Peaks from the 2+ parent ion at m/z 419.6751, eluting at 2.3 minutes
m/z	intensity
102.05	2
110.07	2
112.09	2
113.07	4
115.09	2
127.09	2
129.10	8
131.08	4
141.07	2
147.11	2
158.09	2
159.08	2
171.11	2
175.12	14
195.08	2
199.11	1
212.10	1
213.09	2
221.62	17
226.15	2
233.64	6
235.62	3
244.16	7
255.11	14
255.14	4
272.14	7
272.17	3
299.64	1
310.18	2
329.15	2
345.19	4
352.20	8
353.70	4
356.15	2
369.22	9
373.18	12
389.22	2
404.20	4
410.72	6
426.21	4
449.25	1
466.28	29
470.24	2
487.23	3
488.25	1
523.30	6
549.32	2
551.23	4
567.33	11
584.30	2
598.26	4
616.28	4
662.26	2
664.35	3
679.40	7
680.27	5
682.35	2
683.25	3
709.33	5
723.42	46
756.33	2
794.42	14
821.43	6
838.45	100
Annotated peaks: y1 +K at 147.11, y2 +P at 244.16, y3 +C[Carbamidomethyl] at 404.20, y4 +M[Oxidation] at 551.23, y5 +E at 680.27, b2 +GT at 159.08, y1-H2O at 129.10, y2-H2O at 226.15, y4-CH4SO at 487.23, y5-CH4SO at 616.28, y5-H2O at 662.26, b2-H2O at 141.07, a2 at 131.08, imm(E) at 102.05
Candidate: GTEM[Oxidation]C[Carbamidomethyl]PK
Certainty: 90%
Lower-ranked matches: -
PTMs: oxidation on M4 and carbamidomethylation on C5 | Molecular formula: C32H55N9O13S2 | Error: -0.5 ppm | Cleavages seen: 5 of 6 | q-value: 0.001 | Measured neutral mass: 837.336 Da

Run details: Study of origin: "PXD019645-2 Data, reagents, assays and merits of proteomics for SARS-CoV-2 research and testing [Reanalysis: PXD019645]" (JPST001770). The digest was prepared with trypsin. Instrument used: Orbitrap Fusion Lumos.